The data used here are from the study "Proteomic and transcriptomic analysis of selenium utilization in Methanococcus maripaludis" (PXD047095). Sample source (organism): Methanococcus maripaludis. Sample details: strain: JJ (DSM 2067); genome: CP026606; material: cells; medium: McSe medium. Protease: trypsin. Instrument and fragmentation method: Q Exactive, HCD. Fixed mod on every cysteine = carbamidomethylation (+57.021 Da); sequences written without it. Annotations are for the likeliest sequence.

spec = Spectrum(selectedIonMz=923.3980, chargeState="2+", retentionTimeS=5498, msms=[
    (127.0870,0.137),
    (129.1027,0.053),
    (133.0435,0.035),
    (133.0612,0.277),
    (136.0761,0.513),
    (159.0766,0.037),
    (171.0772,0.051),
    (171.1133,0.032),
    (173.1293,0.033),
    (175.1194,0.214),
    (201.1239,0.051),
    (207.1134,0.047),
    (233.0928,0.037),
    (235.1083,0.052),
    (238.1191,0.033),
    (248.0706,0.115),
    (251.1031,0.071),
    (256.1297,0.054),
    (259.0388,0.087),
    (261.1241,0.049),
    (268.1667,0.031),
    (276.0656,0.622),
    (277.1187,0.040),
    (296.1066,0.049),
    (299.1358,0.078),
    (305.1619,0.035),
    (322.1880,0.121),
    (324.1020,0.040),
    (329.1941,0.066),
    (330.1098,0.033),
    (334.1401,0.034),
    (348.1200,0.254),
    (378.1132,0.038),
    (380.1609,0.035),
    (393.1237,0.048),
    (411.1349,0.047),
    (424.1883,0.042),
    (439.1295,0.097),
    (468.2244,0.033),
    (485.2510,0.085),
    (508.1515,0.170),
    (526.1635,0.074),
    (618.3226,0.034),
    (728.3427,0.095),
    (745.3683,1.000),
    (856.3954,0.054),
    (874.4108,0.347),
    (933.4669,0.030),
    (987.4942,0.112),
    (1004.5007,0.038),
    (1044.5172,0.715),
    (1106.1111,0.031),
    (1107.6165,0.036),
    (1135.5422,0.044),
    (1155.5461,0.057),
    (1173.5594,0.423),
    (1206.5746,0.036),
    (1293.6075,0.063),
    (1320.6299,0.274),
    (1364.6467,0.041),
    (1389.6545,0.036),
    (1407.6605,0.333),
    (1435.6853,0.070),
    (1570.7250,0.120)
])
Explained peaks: 175.1194: y1 +R, 322.1880: y2 +F, 485.2510: y3 +Y, 745.3683: y5 +PY, 874.4108: y6 +E, 987.4942: y7 +L, 1044.5172: y8 +G, 1173.5594: y9 +E, 1320.6299: y10 +F, 1407.6605: y11 +S, 1570.7250: y12 +Y, 276.0656: b2 +DC, 439.1295: b3 +Y, 526.1635: b4 +S, 305.1619: y2-NH3, 468.2244: y3-NH3, 728.3427: y5-NH3, 856.3954: y6-H2O, 1155.5461: y9-H2O, 1389.6545: y11-H2O, 508.1515: b4-H2O, 248.0706: a2, 411.1349: a3, 171.1133: GL internal, 207.1134: SF-CO internal, 233.0928: YS-H2O internal, 235.1083: SF internal, 251.1031: YS internal, 261.1241: PY internal, 277.1187: FE internal, 296.1066: CY-CO internal, 324.1020: CY internal, 334.1401: FEG internal, 424.1883: PYY internal, 133.0435: imm. C(cam), 136.0761: imm. Y
Proposed sequence: DCYSFEGLEPYYFR (99%)
Mods: only the fixed ones
Molecular formula: C86H112N18O26S
Calculated mass: 1844.7716 Da
Error: +5.3 ppm
Share of listed intensity explained: 77%
Protein match: Histidinol-phosphate aminotransferase (hisC, P61003)
Residues the ladder does not order: D1-C2, P10-Y11